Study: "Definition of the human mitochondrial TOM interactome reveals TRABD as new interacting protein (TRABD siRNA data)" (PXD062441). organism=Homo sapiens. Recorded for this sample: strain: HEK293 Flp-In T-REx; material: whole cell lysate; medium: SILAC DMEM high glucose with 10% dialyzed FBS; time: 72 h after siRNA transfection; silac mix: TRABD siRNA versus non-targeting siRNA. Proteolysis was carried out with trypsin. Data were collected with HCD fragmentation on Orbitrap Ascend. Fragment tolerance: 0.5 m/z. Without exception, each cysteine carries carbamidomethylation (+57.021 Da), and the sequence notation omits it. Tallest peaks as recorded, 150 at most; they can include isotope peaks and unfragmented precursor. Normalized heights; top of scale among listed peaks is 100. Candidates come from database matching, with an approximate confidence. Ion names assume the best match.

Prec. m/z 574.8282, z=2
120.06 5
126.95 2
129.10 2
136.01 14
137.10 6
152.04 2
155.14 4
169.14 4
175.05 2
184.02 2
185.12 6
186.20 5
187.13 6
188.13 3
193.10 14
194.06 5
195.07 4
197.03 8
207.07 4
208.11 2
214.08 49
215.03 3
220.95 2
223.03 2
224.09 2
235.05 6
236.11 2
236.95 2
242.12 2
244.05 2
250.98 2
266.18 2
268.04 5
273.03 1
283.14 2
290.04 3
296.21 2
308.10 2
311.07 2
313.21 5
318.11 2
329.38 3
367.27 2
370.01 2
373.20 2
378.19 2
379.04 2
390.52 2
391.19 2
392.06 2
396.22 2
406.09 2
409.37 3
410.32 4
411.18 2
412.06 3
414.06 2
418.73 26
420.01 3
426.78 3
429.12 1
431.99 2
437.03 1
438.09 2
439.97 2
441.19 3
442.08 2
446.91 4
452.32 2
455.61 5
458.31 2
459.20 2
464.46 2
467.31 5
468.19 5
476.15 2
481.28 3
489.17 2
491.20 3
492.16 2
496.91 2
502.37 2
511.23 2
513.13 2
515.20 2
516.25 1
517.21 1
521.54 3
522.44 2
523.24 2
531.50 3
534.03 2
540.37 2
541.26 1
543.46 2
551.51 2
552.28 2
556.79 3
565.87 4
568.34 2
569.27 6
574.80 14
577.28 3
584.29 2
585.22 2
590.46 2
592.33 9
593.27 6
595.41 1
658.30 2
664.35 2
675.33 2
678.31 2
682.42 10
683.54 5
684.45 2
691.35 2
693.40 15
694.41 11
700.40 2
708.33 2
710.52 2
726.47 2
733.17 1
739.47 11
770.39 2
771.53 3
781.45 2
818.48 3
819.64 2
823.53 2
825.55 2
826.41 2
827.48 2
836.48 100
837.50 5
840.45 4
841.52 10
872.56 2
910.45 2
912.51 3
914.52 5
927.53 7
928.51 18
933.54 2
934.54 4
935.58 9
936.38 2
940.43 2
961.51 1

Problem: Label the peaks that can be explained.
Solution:
- y(1), 155.14
- y(3), 396.22
- y(7), 739.47
- y(8), 836.48
- y(8)++, 418.73
- y(9), 935.58
- b(2), 214.08
- b(3), 313.21
- b(4), 410.32
- y(8)-H2O, 818.48
- b(2)-NH3, 197.03
- y(6) or b(7), 682.42
- y(8) isotope, 837.50

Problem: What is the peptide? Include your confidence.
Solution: VNVPGSQAQLK[Label:13C(6)15N(2)], probability 99%

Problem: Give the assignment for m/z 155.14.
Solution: Assignment for m/z 155.14: y(1), i.e. the last residue (K), charge 1+.